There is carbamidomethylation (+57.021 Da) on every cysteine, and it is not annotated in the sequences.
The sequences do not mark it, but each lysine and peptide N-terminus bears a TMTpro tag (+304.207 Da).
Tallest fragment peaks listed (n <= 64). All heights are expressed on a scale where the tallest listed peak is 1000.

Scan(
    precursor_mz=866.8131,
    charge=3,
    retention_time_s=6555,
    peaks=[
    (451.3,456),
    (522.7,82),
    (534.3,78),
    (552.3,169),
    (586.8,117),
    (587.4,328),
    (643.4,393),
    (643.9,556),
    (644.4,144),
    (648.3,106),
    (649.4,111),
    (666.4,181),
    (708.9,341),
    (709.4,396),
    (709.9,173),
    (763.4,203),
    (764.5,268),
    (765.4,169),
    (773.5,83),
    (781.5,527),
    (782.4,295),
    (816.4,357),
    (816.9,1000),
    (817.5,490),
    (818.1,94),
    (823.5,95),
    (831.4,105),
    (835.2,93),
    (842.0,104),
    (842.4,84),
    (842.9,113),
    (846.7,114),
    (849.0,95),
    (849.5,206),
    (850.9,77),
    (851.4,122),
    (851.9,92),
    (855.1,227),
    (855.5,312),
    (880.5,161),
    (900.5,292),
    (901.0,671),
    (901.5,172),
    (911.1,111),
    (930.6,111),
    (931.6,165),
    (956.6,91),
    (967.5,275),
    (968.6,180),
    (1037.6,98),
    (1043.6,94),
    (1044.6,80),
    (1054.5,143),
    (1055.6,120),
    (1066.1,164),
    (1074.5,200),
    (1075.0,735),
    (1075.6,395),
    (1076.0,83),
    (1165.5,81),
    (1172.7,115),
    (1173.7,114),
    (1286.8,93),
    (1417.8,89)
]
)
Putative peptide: NLDLAVLELMQSSVDNTK
Posterior probability: 0.99
PTMs: only the fixed ones
Mass error: -2.2 ppm
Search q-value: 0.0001
Source protein: DNA-dependent protein kinase catalytic subunit (PRKDC, P78527)
Peak assignments:
451.3 y1+
552.3 y2+
666.4 y3+
781.5 y4+
880.5 y5+
967.5 y6+
1054.5 y7+
835.2 y12++
831.4 b5+
930.6 b6+
1043.6 b7+
1172.7 b8+
643.4 b9++
709.4 b10++
816.9 b12++
1075.0 b17++
534.3 y2-H2O+
763.4 y4-H2O+
1037.6 y7-NH3+
1165.5 y8-NH3+
850.9 b13-H2O++
648.3 y3-H2O+ or y9-H2O++
782.4 y4+ 13C
968.6 y6+ 13C
1055.6 y7+ 13C

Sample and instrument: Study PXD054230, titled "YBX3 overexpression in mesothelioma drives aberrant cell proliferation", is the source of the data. organism=Homo sapiens. The study examines changes in RNA-binding proteins in malignant pleural mesothelioma using orthogonal organic phase separation (OOPS). Interfaces (RNA-bound proteins) and inputs (total proteome) of three patient-derived mesothelioma cell lines and healthy primary control cells grown under standard conditions were TMT-multiplexed and analysed, with each deposited result covering all cell lines. Sample details: material: cultured cells; mixed conditions: mesothelioma patient-derived cell lines 7T, 8T, 13T and healthy primary control cells. Digest: trypsin. Instrument used: Orbitrap Fusion Lumos. Fragmentation used: CID. Fragment tolerance: 0.5 m/z.